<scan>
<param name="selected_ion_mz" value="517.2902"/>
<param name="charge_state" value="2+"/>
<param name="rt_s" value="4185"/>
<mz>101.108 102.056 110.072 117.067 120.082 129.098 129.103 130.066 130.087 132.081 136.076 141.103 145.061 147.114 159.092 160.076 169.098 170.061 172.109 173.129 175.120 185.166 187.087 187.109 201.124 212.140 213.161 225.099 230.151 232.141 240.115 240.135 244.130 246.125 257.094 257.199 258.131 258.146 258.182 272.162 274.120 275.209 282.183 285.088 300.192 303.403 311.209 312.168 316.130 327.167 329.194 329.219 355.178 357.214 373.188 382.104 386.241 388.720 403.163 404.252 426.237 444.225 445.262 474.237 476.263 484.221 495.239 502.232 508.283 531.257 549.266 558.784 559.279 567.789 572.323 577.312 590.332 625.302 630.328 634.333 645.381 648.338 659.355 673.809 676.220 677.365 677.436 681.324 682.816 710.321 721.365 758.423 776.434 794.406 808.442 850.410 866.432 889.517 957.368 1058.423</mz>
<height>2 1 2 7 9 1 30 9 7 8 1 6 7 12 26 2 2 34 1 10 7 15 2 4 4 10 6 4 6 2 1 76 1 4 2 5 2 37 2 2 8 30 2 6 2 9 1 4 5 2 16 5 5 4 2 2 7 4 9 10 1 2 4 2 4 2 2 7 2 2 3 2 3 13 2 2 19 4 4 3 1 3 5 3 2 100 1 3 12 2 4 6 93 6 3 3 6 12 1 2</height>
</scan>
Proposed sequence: GSIVSWEKK
P(correct): 0.99
Modifications: none; Elemental formula: C47H76N12O14; Precursor error: +5.3 ppm; Matched intensity: 72%; Taxon: Drosophila melanogaster; Neutral mass: 1032.566 Da
Peak annotations:
101.108 imm K
102.056 imm E
117.067 a2
129.103 y1-H2O
130.087 y1-NH3
145.061 b2
147.114 y1
159.092 imm W
169.098 int. VS-H2O
173.129 int. SI-CO
185.166 int. IV-CO
187.109 int. VS
201.124 int. SI
213.161 int. IV
230.151 a3
240.135 b3-H2O
246.125 int. SW-CO
257.199 y2-H2O
258.146 b3
258.182 y2-NH3
274.120 int. SW
275.209 y2
282.183 int. SIV-H2O
300.192 int. SIV
316.130 int. WE
329.219 a4
355.178 int. VSW-H2O
357.214 b4
373.188 int. VSW
386.241 y3-H2O
388.720 y6++
403.163 int. SWE
404.252 y3
426.237 b5-H2O
444.225 int. WEK
445.262 y7++
502.232 int. VSWE
508.283 precursor-H2O++
531.257 int. SWEK
572.323 y4-H2O
590.332 y4
630.328 b6
659.355 y5-H2O
677.365 y5
758.423 y6-H2O
776.434 y6
889.517 y7
Probably mixed in: WDDQRESGTFPGR (3+), giving y1 175.120, y2 232.141, y3 329.194, y4 476.263, y5 577.312, y6 634.333, y7 721.365, y8 850.410

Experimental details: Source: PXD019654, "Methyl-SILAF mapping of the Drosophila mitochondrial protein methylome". The sample comes from Drosophila melanogaster. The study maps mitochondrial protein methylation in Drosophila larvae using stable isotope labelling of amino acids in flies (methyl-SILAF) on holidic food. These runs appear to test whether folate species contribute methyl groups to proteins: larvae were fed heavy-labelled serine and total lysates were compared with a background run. Digestion of the proteins employed trypsin. Frag. method: HCD.